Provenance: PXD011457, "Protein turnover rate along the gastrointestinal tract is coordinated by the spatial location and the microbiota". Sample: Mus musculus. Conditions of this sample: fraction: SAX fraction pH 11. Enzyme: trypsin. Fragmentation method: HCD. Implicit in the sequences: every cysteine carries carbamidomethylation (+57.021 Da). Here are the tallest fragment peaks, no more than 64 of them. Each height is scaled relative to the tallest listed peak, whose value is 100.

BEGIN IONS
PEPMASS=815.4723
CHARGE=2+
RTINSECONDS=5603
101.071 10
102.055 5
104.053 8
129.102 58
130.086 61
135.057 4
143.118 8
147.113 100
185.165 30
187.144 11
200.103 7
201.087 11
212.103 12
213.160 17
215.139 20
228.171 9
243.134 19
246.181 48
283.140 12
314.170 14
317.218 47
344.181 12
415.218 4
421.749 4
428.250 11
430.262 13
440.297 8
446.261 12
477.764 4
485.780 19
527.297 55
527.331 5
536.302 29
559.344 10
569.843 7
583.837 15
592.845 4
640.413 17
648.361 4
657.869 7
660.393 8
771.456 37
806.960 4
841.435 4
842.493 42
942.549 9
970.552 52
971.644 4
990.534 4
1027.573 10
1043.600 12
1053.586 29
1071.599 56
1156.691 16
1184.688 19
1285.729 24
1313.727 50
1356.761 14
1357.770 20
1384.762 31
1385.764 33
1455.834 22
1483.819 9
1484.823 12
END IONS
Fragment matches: 147.113 [y1], 246.181 [y2], 317.218 [y3], 446.261 [y4], 559.344 [y5], 660.393 [y6], 990.534 [y9], 213.160 [b2], 440.297 [b4], 527.331 [b5], 640.413 [b6], 771.456 [b7], 842.493 [b8], 421.749 [b8++], 970.552 [b9], 485.780 [b9++], 1071.599 [b10], 536.302 [b10++], 1184.688 [b11], 592.845 [b11++], 1313.727 [b12], 1384.762 [b13], 1483.819 [b14], 129.102 [y1-H2O], 130.086 [y1-NH3], 228.171 [y2-H2O], 428.250 [y4-H2O], 1053.586 [b10-H2O], 527.297 [b10-H2O++], 583.837 [b11-H2O++], 648.361 [b12-H2O++], 185.165 [a2], 1043.600 [a10], 1156.691 [a11], 1285.729 [a12], 1356.761 [a13], 1455.834 [a14], 806.960 [prec-NH3++], 187.144 [internal TL-CO], 200.103 [internal AQ], 201.087 [internal EA], 215.139 [internal TL], 243.134 [internal LE], 314.170 [internal LEA], 344.181 [internal TLE], 415.218 [internal TLEA], 101.071 [imm(Q)], 102.055 [imm(E)], 104.053 [imm(M)], 1357.770 [a13 isotope], 1385.764 [b13 isotope], 1484.823 [b14 isotope]
Call: VLARSLMAQTLEAVK (prob. 0.99)
Modified residues: none | Calculated monoisotopic mass: 1628.9284 Da | Precursor mass error: +1.0 ppm | Matched intensity: 93% | Backbone bonds with an ion: 12 of 14 | Species: Mus musculus | Measured neutral mass: 1628.930 Da | Order not shown by the fragments: V1-L2, A3-R4